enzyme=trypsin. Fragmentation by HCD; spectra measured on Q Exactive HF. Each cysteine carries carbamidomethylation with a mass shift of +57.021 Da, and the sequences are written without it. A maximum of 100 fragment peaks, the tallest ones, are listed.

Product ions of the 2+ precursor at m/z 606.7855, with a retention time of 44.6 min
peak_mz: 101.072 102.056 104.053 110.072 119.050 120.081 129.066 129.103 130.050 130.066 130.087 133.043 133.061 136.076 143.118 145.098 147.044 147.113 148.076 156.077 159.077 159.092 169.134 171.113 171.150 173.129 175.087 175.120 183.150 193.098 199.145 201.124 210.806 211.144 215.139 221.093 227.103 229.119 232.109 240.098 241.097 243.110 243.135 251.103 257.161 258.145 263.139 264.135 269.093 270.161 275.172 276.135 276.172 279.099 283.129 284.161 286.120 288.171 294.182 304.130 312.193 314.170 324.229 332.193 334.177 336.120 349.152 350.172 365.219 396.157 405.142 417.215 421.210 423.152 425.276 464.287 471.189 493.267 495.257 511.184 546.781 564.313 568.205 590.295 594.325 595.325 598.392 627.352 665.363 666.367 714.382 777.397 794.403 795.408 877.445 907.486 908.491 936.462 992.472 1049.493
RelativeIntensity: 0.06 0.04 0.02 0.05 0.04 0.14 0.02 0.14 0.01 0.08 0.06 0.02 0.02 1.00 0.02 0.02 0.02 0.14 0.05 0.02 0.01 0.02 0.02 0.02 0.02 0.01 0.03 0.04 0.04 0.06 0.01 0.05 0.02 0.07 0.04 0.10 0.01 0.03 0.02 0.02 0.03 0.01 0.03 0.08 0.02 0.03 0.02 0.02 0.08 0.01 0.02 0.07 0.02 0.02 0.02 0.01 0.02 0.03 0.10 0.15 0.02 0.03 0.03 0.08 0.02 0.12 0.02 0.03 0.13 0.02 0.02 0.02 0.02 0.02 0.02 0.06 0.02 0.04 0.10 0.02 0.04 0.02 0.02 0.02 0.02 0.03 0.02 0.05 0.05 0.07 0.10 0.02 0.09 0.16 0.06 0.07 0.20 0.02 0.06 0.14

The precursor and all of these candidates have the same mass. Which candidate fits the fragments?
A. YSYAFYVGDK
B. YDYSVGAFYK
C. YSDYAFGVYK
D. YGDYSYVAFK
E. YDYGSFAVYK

D fits best. Matched b and y ions by option: 3 for A, 3 for B, 3 for C, 11 for D and 5 for E.

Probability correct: 0.99
Matched peaks: 136.08 imm. Y, 147.11 y1, 129.10 y1-H2O, 120.08 imm. F, 1049.49 y9, 365.22 y3, 336.12 b3, 294.18 y2, 714.38 y6, 221.09 b2, 251.10 int(YS), 193.10 a2, 464.29 y4, 877.45 y7, 130.09 y1-NH3, 992.47 y8, 627.35 y5, 350.17 int(SYV), 421.21 int(SYVA), 276.17 y2-H2O, 171.11 int(VA), 334.18 int(YVA), 279.10 int(DY), 263.14 int(YV), 568.21 b5-H2O, 143.12 int(VA-CO), 423.15 int(GDYS)